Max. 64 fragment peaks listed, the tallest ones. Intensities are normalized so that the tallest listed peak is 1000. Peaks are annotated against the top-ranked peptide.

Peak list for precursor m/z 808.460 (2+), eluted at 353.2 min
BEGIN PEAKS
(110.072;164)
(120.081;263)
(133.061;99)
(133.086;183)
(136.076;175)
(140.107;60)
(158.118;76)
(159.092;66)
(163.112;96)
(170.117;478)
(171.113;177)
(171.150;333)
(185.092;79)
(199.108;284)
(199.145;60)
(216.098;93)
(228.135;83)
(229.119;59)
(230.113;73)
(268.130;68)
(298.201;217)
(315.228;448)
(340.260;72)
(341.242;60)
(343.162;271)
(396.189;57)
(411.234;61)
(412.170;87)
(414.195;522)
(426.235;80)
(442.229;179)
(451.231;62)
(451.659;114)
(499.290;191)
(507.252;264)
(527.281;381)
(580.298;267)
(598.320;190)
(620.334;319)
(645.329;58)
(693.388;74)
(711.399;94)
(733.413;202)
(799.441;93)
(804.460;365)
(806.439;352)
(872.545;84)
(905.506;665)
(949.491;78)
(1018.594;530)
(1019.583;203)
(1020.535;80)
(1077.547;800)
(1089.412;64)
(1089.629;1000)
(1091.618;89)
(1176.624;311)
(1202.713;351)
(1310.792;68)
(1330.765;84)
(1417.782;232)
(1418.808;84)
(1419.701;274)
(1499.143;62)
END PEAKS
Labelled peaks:
m/z 171.113: a2
m/z 185.092: int. PS
m/z 199.108: b2
m/z 216.098: int. SQ
m/z 268.130: b3-18
m/z 396.189: b4-18
m/z 414.195: b4
m/z 426.235: int. PSQI
m/z 499.290: a5
m/z 507.252: y5
m/z 527.281: b5
m/z 580.298: b6-18
m/z 598.320: b6
m/z 620.334: y6
m/z 693.388: b7-18
m/z 711.399: b7
m/z 733.413: y7
m/z 799.441: precursor-18(2+)
m/z 804.460: y8
m/z 905.506: y9
m/z 1018.594: y10
m/z 1089.629: y11
m/z 1202.713: y12
m/z 1330.765: y13
m/z 1417.782: y14
Best hit: TPSQIALTAILSSASR
ID confidence: 99%
Molecular formula: C69H122N20O24
Explained intensity: 51%
Protein match: Cyclin-H (CCNH, P51946)
Neutral mass: 1614.905 Da
Order taken from the database: T1-P2, S12-R16

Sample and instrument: In terms of species, the sample is from Homo sapiens. Experimental condition: extract: multidrug inhibitor bead kinase enrichment; method: 2 m monolithic silica-C18 column, Q Exactive. Fragmentation = HCD.